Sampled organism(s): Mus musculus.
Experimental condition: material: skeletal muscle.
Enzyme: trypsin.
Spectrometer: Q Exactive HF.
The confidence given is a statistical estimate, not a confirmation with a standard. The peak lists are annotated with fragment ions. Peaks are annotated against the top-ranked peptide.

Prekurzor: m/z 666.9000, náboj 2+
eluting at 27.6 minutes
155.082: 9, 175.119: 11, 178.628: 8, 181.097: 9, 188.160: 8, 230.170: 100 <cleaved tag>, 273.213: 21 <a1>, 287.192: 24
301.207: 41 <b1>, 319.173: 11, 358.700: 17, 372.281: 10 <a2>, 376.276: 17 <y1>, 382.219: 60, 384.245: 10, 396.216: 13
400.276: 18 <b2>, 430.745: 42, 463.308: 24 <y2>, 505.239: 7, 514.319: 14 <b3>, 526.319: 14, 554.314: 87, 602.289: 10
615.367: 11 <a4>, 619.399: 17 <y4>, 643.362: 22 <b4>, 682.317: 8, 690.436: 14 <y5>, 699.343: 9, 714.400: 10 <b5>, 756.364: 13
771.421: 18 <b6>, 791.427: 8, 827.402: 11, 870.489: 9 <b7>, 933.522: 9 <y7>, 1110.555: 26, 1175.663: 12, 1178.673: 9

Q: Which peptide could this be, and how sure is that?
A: [TMT6plex]-AVNEAGVSK[TMT6plex]
Estimated confidence: firm